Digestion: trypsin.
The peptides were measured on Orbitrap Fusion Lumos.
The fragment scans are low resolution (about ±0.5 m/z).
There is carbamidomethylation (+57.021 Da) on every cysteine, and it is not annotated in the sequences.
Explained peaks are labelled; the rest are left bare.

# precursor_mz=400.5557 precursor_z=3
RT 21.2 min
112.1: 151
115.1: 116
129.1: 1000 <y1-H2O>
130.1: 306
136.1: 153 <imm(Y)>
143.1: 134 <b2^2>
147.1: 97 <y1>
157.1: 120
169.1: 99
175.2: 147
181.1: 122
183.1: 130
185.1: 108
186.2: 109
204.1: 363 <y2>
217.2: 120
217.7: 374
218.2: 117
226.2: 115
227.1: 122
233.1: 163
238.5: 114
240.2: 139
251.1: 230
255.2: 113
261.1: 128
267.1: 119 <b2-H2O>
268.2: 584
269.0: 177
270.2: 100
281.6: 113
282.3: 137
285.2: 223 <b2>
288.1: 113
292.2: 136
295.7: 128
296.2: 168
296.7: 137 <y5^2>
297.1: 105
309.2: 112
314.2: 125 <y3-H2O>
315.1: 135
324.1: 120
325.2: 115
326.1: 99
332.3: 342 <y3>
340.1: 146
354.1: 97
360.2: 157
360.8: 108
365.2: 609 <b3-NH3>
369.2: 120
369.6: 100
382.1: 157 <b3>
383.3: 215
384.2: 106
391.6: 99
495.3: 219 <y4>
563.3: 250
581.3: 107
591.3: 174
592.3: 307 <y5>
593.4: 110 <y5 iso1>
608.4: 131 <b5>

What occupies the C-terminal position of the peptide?
Residue: lysine (K).

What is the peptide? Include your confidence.
QRPPEPYKGK
Probability correct: 0.99

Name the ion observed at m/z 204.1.
mz=204.1; ion=y2; description=the last 2 residues (GK), charge 1+

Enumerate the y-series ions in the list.
y1, y2, y3, y4 and y5.

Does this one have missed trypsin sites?
The peptide has 1, after K8.